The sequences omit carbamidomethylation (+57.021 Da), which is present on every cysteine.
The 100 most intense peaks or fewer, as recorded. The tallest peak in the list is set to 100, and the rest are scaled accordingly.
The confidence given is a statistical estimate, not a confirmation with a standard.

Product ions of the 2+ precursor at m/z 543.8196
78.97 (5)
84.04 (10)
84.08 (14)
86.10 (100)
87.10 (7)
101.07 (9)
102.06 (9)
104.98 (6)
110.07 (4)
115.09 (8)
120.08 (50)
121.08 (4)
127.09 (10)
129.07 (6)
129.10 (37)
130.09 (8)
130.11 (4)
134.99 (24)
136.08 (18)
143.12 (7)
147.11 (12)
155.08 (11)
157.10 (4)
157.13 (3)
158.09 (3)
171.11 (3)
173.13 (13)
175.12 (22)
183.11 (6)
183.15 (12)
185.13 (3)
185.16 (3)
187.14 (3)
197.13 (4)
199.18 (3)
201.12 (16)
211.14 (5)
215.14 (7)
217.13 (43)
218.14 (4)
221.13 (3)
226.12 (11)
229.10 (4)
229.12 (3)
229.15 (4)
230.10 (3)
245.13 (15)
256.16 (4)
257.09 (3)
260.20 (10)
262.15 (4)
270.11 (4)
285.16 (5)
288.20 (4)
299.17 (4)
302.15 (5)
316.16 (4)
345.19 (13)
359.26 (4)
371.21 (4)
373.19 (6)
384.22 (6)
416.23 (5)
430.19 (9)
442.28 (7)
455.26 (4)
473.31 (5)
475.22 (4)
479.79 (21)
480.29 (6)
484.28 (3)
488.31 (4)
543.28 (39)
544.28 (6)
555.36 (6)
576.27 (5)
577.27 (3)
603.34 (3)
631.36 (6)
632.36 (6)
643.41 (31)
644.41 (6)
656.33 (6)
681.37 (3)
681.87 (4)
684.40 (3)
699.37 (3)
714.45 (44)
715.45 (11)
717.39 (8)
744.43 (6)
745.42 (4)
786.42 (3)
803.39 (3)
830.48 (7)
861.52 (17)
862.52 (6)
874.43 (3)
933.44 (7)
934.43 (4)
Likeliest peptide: AGPFAGLNVLK, confident
Chemical formula: C51H83N13O13 | Mass error: +1.2 ppm | Intensity explained: 48% | Bond coverage: 8 of 10 | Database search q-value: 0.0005 | Termini: one end was not made by the enzyme | Residues the ladder does not order: A1-G2, G6-L7
Peaks accounted for: L/I immonium = 86.10 | F immonium = 120.08 | y7 = 714.45 | y1-H2O = 129.10 | y6 = 643.41 | y9^2 = 479.79 | y8 = 861.52 | K-NH3 immonium = 84.08 | a4 = 345.19 | y1 = 147.11 | y7 13C = 715.45 | b3 = 226.12 | y2 = 260.20 | a2 = 101.07 | y1-NH3 = 130.09 | L/I immonium 13C = 87.10 | y9^2 13C = 480.29 | b4 = 373.19 | y6 13C = 644.41 | y8 13C = 862.52 | internal GLNV = 384.22 | b2 = 129.07 | internal GLN = 285.16 | internal GPF = 302.15 | y4 = 473.31 | y1-H2O 13C = 130.11 | y3 = 359.26 | internal PFA = 316.16 | F immonium 13C = 121.08

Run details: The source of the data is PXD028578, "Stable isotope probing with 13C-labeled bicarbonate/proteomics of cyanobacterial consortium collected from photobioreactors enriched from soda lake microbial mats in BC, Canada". Organism(s): Phormidium sp. OSCR. Experimental condition: material: cell pellet; treatment: 13C-bicarbonate (2% 13C); setting: stirred photobioreactor, 16:8 h light:dark. Enzyme used for proteolysis: trypsin. Data were collected with HCD fragmentation on Q Exactive.